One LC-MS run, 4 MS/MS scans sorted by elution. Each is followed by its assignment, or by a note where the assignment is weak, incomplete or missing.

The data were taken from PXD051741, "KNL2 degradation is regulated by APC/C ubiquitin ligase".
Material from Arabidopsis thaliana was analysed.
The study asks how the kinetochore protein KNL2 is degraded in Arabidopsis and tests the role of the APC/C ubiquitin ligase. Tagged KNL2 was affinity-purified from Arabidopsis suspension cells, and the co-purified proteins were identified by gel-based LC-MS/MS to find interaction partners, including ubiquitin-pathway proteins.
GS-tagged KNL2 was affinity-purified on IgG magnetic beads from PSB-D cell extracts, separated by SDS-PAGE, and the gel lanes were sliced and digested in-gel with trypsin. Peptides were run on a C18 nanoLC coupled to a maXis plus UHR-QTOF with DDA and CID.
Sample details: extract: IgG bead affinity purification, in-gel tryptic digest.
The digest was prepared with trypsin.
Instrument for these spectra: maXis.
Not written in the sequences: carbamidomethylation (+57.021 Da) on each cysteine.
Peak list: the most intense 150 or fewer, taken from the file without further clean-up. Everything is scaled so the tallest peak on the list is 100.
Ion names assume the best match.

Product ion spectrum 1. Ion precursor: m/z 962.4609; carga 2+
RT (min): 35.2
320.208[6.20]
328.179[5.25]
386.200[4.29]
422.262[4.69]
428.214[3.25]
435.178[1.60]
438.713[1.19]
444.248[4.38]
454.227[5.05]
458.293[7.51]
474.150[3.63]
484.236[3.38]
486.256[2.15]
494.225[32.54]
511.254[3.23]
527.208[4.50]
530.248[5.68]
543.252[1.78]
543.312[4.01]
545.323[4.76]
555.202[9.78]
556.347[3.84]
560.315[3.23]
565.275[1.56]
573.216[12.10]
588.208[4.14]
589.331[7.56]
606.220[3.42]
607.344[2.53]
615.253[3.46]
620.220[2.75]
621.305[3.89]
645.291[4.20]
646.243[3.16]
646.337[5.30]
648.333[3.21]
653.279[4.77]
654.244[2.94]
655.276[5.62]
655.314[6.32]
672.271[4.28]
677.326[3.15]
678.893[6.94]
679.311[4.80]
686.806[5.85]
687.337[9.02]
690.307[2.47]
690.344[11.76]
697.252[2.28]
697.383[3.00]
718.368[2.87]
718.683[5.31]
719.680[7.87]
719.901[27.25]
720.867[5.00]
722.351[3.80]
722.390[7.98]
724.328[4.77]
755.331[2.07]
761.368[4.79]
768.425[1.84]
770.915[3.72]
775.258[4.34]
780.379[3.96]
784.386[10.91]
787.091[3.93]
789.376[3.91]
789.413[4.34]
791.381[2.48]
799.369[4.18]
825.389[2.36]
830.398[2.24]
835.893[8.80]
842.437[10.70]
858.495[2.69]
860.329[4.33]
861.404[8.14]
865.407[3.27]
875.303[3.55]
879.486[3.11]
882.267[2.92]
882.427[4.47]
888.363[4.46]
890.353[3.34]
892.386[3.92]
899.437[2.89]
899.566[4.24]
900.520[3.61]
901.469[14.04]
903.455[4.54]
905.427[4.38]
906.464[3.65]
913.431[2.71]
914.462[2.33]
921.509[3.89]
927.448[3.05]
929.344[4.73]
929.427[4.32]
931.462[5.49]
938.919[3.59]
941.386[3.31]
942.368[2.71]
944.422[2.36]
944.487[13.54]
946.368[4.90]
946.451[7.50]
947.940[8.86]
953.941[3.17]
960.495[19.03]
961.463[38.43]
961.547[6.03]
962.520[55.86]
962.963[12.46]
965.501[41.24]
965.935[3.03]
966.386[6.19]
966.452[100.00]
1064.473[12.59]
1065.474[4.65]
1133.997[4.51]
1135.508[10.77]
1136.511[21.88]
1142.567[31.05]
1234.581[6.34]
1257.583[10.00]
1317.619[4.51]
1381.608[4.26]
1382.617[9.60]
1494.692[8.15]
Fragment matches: 458.293 y4+, 543.312 b5+, 545.323 y5+, 690.344 b6+, 789.413 b7+, 842.437 b8-H2O+, 953.941 precursor-NH3++, 1064.473 y10+, 1065.474 y10+ isotope, 1135.508 y11+, 1234.581 y12+, 1317.619 y13-CH4SO+, 1381.608 y13+, 1494.692 y14+
Assignment: VTTQIM(+15.99)VASDDDSSPTLK
Assignment confidence: 90%
Runners-up: -
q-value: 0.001
Observed mass: 1922.907 Da

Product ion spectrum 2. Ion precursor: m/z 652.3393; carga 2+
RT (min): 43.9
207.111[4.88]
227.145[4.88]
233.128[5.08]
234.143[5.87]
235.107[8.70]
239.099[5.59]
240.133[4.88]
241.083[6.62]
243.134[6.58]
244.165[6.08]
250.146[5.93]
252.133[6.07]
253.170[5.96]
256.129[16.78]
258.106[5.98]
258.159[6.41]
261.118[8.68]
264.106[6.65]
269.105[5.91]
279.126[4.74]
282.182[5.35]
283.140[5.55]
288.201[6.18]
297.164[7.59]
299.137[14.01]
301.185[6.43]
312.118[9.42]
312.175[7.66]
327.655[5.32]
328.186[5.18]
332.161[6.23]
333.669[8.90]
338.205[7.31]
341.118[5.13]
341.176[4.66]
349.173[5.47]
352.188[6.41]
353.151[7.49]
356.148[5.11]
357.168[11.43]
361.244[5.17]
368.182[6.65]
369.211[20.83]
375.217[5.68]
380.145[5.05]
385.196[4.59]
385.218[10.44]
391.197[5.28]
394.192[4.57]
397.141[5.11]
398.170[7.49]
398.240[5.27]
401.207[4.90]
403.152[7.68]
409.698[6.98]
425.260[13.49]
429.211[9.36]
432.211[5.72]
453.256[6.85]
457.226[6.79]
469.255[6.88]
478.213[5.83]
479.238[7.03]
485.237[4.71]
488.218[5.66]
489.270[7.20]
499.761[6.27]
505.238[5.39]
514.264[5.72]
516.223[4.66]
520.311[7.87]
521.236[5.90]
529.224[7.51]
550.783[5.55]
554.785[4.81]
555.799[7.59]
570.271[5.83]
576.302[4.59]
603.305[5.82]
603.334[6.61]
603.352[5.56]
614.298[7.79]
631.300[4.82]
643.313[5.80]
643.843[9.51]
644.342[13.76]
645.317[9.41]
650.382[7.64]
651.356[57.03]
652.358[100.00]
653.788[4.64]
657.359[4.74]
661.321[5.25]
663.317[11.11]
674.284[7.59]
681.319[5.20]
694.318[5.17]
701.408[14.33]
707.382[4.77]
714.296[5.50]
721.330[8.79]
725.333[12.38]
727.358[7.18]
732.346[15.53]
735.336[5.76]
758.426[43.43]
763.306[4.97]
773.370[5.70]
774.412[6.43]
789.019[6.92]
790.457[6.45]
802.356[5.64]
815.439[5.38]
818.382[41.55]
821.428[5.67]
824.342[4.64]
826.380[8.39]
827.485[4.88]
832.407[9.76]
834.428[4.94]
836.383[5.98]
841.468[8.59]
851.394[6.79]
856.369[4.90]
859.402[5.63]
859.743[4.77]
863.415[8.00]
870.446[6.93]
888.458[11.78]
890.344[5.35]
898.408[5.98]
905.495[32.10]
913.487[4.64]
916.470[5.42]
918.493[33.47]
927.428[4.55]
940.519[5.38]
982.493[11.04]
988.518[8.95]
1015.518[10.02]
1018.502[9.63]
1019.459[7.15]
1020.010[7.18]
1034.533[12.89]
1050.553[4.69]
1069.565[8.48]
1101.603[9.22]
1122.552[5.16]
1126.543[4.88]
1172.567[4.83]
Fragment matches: 207.111 a2+, 235.107 b2+, 312.175 y2+, 398.170 b3+, 425.260 y3+, 453.256 y7++, 643.313 precursor-NH3++, 701.408 y5+, 758.426 y6+, 888.458 y7-NH3+, 905.495 y7+
Assignment: AYYFGYIIHR with an M+1 precursor
Assignment confidence: 90%
Runners-up: -
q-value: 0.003
Observed mass: 1302.664 Da (M+1 peak)

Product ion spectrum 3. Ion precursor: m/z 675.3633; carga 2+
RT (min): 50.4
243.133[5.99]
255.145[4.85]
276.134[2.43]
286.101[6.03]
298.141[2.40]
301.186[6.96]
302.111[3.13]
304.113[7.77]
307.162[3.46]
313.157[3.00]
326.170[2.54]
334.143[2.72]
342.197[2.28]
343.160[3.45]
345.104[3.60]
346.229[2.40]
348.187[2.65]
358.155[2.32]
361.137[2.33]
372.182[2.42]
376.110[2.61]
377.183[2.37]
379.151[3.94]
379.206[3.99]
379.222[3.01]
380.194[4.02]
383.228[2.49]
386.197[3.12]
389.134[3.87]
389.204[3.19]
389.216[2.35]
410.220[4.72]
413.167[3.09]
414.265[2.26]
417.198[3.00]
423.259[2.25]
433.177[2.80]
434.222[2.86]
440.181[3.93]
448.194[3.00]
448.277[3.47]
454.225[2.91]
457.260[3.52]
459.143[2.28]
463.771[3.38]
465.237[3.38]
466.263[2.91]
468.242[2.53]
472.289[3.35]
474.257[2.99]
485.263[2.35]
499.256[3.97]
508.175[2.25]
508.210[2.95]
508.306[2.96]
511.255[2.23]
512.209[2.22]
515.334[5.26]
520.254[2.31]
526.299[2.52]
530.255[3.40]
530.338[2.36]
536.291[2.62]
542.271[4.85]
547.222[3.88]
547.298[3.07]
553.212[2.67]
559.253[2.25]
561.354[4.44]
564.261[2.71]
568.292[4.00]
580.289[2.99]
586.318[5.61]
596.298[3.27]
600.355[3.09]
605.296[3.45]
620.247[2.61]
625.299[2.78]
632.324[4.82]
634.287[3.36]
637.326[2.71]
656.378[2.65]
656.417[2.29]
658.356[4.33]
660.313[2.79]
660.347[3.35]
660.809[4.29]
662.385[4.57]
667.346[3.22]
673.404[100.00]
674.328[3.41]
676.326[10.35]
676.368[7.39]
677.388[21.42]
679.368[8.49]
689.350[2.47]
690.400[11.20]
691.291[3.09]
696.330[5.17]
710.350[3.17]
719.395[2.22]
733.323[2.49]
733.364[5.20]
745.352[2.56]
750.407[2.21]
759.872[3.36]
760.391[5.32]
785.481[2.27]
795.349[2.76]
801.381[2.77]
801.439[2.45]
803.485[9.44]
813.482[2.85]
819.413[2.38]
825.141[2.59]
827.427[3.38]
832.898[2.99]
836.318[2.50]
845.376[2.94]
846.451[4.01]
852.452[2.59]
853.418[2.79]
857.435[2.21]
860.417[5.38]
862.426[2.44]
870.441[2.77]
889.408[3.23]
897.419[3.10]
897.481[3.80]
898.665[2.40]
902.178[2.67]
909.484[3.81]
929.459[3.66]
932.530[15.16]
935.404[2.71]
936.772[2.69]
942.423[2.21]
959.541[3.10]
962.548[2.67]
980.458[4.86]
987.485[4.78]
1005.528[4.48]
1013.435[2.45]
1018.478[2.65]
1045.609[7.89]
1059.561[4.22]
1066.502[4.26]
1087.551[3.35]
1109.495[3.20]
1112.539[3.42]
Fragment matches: 286.101 b3-H2O+, 304.113 b3+, 389.204 a4+, 417.198 b4+, 448.277 y4+, 561.354 y5+, 690.400 y6+, 785.481 y7-H2O+, 803.485 y7+, 932.530 y8+, 1045.609 y9+
Assignment: SSELEIELTSLK with an M+1 precursor
Assignment confidence: 90%
Runners-up: -
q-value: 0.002
Observed mass: 1348.712 Da (M+1 peak)

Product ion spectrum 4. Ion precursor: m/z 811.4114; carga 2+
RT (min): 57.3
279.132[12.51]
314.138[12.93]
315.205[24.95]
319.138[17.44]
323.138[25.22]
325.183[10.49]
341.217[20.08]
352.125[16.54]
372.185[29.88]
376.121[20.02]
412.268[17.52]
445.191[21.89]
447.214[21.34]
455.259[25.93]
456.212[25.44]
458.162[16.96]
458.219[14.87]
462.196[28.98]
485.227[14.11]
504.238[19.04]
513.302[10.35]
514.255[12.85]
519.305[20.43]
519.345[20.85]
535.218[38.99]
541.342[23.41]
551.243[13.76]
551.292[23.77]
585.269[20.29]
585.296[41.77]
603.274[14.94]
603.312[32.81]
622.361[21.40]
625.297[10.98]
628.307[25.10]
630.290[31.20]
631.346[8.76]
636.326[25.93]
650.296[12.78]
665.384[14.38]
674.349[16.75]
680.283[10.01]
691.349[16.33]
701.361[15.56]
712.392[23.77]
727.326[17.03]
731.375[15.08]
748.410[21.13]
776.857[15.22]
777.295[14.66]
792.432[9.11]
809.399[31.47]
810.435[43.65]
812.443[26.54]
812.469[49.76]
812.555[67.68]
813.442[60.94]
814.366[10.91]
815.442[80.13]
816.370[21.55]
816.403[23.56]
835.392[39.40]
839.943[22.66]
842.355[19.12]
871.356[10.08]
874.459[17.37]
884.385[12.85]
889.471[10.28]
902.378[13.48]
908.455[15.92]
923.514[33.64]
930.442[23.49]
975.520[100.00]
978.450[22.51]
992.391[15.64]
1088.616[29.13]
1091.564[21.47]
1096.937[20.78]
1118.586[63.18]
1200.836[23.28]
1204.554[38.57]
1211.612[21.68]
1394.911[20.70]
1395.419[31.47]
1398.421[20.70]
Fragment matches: 447.214 y4+, 462.196 b5-H2O+, 504.238 y5+, 551.243 b6+, 585.296 y6-H2O+, 603.312 y6+, 674.349 y7+, 835.392 b9+, 1118.586 b12+
Assignment: SAASYALGNIAVGNLSN
Assignment confidence: 75%
Runners-up: anything else [25%]
Observed mass: 1620.808 Da